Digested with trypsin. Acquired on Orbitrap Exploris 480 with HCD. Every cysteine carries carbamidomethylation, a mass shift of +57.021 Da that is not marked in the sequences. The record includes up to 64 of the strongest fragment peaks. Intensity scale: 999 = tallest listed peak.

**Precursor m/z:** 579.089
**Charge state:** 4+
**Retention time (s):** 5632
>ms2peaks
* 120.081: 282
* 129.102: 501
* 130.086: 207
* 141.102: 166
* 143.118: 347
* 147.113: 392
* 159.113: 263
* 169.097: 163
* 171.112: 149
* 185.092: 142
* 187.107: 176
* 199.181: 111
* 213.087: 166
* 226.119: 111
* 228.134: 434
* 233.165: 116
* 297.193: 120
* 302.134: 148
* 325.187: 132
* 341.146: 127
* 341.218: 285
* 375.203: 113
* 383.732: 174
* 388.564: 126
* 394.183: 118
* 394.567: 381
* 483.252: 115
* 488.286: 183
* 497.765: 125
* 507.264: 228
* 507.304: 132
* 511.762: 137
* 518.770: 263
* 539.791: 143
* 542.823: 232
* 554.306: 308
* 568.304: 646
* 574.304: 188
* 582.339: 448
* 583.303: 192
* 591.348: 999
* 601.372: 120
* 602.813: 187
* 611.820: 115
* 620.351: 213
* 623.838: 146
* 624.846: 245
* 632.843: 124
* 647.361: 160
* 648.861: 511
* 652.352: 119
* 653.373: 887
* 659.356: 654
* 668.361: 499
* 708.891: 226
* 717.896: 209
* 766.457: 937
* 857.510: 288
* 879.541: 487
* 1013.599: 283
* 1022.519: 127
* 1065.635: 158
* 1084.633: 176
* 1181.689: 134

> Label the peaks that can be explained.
{"147.113": "y1 +K", "582.339": "y5", "653.373": "y6 +A", "766.457": "y7 +L", "383.732": "y7^2+", "879.541": "y8 +I", "1065.635": "y10 +SV", "171.112": "b2 +LG", "325.187": "b4 +PG", "647.361": "b7 +KGH", "518.770": "b11^2+", "568.304": "b12^2+ +V", "624.846": "b13^2+ +L", "668.361": "b14^2+ +S", "717.896": "b15^2+ +V", "129.102": "y1-18", "130.086": "y1-17", "659.356": "b14-18^2+", "708.891": "b15-18^2+", "143.118": "a2", "297.193": "a4", "159.113": "internal SV-28", "169.097": "internal SV-18", "187.107": "internal SV", "394.183": "internal ANHA", "120.081": "immonium F"}

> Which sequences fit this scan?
{"LGPGKGHQGFGVLSVILANHAIK": "good"}

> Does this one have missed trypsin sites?
1 in total, after K5.

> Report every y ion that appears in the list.
y1, y5, y6, y7, y8 and y10.

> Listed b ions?
b2, b4, b7, b11, b12, b13, b14 and b15.

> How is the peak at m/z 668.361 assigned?
m/z 668.361 is identified as b14^2+, representing the first 14 residues (LGPGKGHQGFGVLS), charge 2+.